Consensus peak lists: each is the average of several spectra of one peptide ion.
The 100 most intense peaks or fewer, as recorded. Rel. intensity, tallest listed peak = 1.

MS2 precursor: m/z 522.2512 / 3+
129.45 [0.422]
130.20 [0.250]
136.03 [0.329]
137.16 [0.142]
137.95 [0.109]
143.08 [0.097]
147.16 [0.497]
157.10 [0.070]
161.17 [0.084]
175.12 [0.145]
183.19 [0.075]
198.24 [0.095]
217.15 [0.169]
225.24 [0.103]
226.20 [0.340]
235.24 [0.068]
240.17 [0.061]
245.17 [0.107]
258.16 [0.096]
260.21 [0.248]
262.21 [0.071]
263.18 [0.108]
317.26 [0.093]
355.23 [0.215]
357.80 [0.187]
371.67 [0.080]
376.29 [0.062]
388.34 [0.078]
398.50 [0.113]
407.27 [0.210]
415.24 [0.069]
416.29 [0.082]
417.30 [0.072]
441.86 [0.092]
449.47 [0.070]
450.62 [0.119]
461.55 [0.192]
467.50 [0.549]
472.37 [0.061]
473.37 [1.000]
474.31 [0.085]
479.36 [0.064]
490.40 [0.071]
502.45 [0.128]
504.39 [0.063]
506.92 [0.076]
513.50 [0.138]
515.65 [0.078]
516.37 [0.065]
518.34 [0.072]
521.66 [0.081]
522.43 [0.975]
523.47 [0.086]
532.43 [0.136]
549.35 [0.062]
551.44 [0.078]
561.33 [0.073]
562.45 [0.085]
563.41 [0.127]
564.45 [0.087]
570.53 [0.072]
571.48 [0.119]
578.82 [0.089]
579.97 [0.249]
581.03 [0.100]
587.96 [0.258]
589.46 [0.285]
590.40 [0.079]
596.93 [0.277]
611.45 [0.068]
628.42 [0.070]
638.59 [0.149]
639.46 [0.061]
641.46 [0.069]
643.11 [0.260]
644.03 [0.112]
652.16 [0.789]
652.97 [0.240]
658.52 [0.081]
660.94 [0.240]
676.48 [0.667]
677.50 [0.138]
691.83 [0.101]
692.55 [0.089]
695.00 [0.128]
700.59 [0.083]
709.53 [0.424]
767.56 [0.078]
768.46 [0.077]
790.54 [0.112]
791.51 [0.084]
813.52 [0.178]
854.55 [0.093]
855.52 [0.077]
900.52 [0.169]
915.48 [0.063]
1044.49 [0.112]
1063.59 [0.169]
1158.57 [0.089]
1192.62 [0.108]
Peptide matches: {"FPQEYSHSSNAGIK": 0.99}
Chemical formula: C69H101N19O23; Monoisotopic mass: 1563.7318 Da; Backbone bonds with an ion: 11 of 13; Stretches of unproven order: E4-Y5
Annotated peaks: 147.16 y1+, 260.21 y2+, 317.26 y3+, 388.34 y4+, 502.45 y5+, 676.48 y7+, 813.52 y8+, 407.27 y8++, 900.52 y9+, 1192.62 y11+, 596.93 y11++, 660.94 y12++, 709.53 y13++, 473.37 y13+++, 245.17 b2+, 130.20 y1-NH3+, 217.15 a2+, 355.23 b3-H2O+ or y10+++, 398.50 y11+++ or y8-H2O++, 532.43 b9++ or y10++, 589.46 y6+ or b10++, 1063.59 y10+ or b9+, 516.37 prec-H2O+++, 136.03 Y immonium, 677.50 y7+ iso1

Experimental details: The sample analysed here came from Zea mays. Frag. method: HCD. Fragment tolerance: 0.5 m/z.